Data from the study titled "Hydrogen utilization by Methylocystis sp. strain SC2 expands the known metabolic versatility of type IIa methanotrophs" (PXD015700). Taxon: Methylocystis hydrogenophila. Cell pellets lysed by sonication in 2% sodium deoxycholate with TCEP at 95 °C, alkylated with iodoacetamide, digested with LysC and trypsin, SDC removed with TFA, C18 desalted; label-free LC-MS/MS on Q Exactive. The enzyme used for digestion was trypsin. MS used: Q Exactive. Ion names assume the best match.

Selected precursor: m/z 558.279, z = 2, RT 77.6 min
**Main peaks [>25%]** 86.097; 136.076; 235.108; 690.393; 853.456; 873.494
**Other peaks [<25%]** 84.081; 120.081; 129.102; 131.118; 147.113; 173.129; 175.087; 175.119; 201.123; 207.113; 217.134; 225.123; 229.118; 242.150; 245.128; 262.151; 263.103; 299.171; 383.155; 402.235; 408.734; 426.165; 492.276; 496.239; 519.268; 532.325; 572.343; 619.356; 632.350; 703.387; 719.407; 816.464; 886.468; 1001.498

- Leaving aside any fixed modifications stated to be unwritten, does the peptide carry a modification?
  No, there is none to report.

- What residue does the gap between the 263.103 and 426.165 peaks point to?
  Between the peaks lies a gap of 163.062, matching tyrosine (Y), for which the residue mass is 163.063.

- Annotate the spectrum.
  {"L/I immonium": 86.097, "a2": 235.108, "Y immonium": 136.076, "y6": 690.393, "y7": 853.456, "y5": 619.356, "b2": 263.103, "F immonium": 120.081, "y4": 532.325, "y1": 175.119, "b3": 426.165}

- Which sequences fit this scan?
  DFYASPIFR (99%)
Likely also present: LQGLALAWSR/2 at m/z 557.82, with b2 242.150, y2 262.151, b3 299.171, y4 519.268, y5 632.350, y6 703.387, y8 873.494